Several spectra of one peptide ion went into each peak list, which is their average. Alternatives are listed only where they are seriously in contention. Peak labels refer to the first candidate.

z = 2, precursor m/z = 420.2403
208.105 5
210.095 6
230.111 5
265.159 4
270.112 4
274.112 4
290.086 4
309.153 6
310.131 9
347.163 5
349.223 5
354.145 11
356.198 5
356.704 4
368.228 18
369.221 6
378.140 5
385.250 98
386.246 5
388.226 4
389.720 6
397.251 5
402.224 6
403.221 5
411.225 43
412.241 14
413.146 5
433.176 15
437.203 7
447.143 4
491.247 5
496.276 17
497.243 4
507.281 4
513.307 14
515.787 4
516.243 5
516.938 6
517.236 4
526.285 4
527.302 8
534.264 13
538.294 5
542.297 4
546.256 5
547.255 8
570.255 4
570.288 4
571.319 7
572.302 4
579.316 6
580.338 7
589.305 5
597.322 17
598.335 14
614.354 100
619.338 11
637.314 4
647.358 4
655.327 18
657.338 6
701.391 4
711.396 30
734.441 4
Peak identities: 385.250 -> y(3), 513.307 -> y(4), 614.354 -> y(5), 711.396 -> y(6), 368.228 -> y(3)-NH3, 496.276 -> y(4)-NH3, 597.322 -> y(5)-NH3, 208.105 -> b(2)-H2O, 309.153 -> b(3)-H2O, 310.131 -> b(3)-NH3, 437.203 -> b(4)-H2O, 534.264 -> b(5)-H2O, 411.225 -> precursor-H2O(2+), 230.111 -> int(TQ), 386.246 -> y(3) 13C
Potential peptides: {"QPTQPLR": "99%"}
Monoisotopic mass: 838.4661 Da

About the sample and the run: Taxon: Zea mays. These are CID spectra.